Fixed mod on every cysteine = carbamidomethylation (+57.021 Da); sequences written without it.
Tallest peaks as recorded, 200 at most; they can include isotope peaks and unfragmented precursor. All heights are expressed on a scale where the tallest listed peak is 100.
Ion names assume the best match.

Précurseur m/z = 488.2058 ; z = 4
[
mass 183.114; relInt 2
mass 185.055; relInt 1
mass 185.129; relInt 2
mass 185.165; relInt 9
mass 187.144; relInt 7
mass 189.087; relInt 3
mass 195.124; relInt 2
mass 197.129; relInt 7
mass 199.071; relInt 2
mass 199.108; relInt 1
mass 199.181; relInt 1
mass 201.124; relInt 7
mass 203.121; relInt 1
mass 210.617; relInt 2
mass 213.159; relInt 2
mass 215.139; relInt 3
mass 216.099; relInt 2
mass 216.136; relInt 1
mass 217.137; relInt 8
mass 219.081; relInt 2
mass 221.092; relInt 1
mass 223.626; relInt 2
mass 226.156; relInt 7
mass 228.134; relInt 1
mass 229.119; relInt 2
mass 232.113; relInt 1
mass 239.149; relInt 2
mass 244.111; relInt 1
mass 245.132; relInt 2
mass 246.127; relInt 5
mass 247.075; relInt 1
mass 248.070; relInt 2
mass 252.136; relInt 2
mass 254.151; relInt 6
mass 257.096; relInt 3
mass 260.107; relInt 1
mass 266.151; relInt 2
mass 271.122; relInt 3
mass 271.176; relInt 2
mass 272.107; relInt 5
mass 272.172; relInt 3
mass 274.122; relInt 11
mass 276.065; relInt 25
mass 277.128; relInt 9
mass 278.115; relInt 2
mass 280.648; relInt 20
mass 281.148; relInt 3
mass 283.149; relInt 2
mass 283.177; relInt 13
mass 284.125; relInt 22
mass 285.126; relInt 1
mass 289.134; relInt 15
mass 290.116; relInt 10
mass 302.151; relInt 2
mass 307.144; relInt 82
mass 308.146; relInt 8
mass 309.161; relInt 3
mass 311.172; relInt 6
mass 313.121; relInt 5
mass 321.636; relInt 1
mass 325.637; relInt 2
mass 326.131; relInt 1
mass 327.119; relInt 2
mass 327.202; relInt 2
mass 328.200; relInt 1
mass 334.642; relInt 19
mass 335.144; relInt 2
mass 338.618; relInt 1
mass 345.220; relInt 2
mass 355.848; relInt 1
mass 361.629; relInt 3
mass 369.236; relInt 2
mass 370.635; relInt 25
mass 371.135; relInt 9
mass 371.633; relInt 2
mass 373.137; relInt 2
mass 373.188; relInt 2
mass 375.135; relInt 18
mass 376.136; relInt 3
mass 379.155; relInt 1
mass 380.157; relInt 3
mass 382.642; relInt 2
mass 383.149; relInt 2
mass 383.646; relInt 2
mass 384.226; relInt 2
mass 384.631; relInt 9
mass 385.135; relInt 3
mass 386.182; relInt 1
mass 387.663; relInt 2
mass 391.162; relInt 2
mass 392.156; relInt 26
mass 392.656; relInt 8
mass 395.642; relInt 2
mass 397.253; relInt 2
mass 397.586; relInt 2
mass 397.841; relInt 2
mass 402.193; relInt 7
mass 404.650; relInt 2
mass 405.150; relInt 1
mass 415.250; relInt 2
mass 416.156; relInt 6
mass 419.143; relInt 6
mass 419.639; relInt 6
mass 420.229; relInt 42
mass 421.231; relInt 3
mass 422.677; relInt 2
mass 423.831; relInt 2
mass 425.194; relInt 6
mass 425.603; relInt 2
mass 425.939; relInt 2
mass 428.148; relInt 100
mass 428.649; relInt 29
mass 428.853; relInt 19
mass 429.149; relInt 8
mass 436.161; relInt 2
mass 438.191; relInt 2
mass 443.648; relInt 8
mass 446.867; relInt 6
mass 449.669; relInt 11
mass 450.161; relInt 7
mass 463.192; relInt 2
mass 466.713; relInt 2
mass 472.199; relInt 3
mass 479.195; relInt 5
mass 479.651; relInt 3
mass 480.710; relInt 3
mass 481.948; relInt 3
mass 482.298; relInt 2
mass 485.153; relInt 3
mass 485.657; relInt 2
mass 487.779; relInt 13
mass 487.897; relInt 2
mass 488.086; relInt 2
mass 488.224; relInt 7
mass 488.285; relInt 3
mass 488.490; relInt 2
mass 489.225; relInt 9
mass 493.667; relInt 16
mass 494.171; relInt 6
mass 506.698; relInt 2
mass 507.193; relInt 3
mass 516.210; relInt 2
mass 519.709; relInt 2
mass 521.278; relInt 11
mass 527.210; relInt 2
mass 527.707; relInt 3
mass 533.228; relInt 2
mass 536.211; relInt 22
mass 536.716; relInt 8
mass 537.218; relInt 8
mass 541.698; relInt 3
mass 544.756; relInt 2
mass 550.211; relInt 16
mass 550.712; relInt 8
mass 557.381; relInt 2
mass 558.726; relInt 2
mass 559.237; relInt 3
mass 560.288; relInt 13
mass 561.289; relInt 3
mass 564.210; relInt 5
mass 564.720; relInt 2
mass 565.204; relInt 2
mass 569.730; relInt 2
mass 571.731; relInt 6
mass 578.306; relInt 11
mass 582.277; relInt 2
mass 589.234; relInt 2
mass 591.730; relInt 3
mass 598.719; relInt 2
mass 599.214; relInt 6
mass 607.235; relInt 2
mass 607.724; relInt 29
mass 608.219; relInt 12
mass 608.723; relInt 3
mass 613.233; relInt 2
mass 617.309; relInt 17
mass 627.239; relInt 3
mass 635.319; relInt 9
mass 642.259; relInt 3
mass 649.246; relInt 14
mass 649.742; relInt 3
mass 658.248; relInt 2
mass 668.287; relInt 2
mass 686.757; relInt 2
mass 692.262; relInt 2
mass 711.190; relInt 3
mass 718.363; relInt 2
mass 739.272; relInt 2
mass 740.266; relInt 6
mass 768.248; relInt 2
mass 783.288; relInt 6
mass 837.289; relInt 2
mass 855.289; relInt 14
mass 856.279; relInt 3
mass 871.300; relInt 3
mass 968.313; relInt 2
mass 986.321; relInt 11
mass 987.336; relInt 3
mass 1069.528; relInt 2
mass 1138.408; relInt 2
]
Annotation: 210.617 is y3++, 216.099 is internal TGG, 248.070 is a2, 252.136 is y4-H2O++, 276.065 is b2, 280.648 is y5-H2O++, 281.148 is y5-H2O++ isotope, 289.134 is y2-H2O, 290.116 is y2-NH3, 307.144 is y2, 308.146 is y2 isotope, 309.161 is y6-H2O++, 375.135 is b3, 376.136 is b3 isotope, 420.229 is y3, 421.231 is y3 isotope, 521.278 is y4, 560.288 is y5-H2O, 561.289 is y5-H2O isotope, 578.306 is y5, 617.309 is y6-H2O, 635.319 is y6, 718.363 is y7-H2O, 740.266 is b6, 837.289 is b7-H2O, 855.289 is b7, 968.313 is b8-H2O, 986.321 is b8
Interpretation: DCVLVDDMIDTGGTLCK + a calcium ion in place of two protons (+37.947 Da) (site open)
Confidence: highly likely
Observed mass: 1948.794 Da

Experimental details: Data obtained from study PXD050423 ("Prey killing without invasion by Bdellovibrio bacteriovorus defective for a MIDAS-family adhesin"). The sample: organism: Escherichia coli prey with Bdellovibrio bacteriovorus predator; strain: B. bacteriovorus HD100 Δbd0875 on E. coli S17-1; material: empty bdelloplasts enriched by Percoll gradient; genotype: predator deletion of bd0875 (MIDAS adhesin). The digest was prepared with trypsin. Instrument and fragmentation method: Q Exactive, HCD.